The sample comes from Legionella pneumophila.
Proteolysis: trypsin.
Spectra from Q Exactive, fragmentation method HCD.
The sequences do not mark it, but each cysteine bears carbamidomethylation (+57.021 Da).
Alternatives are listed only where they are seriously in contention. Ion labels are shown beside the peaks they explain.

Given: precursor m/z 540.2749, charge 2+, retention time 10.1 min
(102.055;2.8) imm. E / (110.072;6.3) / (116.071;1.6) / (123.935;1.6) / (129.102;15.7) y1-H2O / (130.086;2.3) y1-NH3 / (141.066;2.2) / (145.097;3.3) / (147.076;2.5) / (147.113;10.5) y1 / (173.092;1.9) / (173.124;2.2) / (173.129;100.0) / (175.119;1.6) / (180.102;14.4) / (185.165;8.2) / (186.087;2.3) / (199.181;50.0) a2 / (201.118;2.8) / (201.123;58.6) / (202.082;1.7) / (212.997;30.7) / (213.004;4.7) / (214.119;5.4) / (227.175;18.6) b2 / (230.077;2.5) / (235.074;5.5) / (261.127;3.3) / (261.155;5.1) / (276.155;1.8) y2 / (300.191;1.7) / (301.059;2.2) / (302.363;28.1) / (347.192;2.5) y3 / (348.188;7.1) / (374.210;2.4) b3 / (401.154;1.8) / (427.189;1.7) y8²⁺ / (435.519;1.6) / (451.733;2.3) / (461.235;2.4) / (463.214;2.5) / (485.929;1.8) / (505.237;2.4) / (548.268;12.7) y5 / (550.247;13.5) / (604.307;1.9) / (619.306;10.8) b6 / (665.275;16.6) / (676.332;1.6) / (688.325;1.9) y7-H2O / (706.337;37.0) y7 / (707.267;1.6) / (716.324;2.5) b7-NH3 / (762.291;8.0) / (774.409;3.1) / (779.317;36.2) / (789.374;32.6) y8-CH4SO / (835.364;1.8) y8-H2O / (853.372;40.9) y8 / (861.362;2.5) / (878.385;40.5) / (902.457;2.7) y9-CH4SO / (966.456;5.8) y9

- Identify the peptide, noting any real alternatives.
    ILM(+15.99)SASNAEK (high)

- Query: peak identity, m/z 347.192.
  At m/z 347.192 the ion is y3, which denotes the last 3 residues (AEK), charge 1+.

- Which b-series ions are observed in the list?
  b2, b3 and b6.

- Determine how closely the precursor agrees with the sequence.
  Calculated m/z 540.2737 implies an error of +2.2 ppm.